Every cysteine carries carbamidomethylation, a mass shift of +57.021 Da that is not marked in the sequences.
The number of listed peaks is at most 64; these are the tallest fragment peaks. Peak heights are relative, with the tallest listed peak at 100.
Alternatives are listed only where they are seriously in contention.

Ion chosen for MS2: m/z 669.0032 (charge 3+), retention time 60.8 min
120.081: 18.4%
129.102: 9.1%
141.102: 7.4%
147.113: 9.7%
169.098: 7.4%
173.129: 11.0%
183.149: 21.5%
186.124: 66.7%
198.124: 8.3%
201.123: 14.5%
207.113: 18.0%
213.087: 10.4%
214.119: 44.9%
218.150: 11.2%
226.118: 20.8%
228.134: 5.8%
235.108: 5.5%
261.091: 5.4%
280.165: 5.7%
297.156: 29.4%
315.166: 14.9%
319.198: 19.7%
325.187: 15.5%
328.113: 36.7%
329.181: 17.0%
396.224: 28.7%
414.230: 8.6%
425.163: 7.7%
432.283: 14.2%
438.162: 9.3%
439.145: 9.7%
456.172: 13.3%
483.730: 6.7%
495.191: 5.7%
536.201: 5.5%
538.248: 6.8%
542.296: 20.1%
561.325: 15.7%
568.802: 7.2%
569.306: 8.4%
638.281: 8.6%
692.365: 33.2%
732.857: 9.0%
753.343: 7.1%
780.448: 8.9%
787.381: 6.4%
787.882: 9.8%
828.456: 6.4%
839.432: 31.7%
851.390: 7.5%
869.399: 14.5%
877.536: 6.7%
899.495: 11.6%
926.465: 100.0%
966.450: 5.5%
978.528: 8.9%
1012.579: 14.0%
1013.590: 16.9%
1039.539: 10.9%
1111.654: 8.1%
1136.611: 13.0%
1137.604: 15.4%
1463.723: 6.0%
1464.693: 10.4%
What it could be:
#1 NVTVQPDDPISFMQ[+0.9840]LTAK | very high
Modified residues: deamidation on Q14 | Calculated monoisotopic mass: 2003.9874 Da | Matched intensity: 77% | Protein's organism: Homo sapiens
Fragment assignments:
mz,ion
120.081,imm. F
129.102,y1-H2O
147.113,y1
186.124,a2
198.124,int. QP-CO
201.123,y2-NH3
207.113,int. SF-CO
213.087,int. PD
214.119,b2
218.150,y2
226.118,int. QP
228.134,int. VQ
235.108,int. SF
261.091,int. MQ[+0.9840]
297.156,b3-H2O
315.166,b3
319.198,y3
325.187,int. VQP
328.113,int. PDD
329.181,int. TVQ
396.224,b4-H2O
414.230,b4
425.163,int. PDDP
432.283,y4
456.172,int. QPDD
495.191,int. SFMQ[+0.9840]
538.248,int. PDDPI
542.296,b5
561.325,y5
568.802,y10(2+)
569.306,y10(2+) M+1
692.365,y6
787.381,y14-H2O(2+)
787.882,y14-H2O(2+) M+1
839.432,y7
851.390,b8-H2O
869.399,b8
926.465,y8
966.450,b9
1039.539,y9
1136.611,y10

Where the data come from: Derived from Homo sapiens. Protein digestion was performed with trypsin. Fragmentation was carried out by HCD.